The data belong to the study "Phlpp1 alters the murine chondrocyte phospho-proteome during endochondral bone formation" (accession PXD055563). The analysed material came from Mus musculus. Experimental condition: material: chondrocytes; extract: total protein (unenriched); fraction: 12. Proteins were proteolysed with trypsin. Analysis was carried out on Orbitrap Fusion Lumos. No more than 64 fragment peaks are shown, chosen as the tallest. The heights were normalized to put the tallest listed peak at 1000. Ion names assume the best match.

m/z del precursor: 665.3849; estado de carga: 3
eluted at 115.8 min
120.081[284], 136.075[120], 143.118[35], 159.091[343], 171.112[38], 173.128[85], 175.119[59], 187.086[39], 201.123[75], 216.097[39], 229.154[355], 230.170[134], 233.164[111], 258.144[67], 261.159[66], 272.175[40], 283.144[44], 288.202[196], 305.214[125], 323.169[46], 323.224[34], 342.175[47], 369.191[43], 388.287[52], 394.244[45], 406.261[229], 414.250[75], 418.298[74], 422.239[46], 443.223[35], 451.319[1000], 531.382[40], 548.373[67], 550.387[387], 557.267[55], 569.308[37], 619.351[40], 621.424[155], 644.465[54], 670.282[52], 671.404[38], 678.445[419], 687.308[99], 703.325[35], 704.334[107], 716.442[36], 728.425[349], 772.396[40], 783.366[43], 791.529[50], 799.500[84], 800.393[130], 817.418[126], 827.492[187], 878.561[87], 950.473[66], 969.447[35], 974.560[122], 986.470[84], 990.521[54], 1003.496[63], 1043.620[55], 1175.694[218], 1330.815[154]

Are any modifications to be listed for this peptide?
Yes; a TMTpro tag on K15.

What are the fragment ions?
451.319 -> y1, 550.387 -> y2, 621.424 -> y3, 678.445 -> y4, 791.529 -> y5, 878.561 -> y6, 261.159 -> b2, 704.334 -> b6, 817.418 -> b7, 1003.496 -> b8, 687.308 -> b6-NH3, 800.393 -> b7-NH3, 986.470 -> b8-NH3, 233.164 -> a2, 143.118 -> int LG-CO, 171.112 -> int LG, 173.128 -> int IS-CO, 201.123 -> int IS, 216.097 -> int NT, 258.144 -> int SLG, 342.175 -> int NNL, 443.223 -> int TNNL, 120.081 -> immonium F, 159.091 -> immonium W, 305.214 -> whole tag

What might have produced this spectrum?
  IFNTNNLWISLGAVK[TMTpro]	99%

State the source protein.
UTP--glucose-1-phosphate uridylyltransferase (Ugp2, Q91ZJ5), residues 326 to 340.

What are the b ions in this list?
b2, b6, b7 and b8.

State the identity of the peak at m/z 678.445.
m/z 678.445, ion y4, the last 4 residues (GAVK), charge 1+.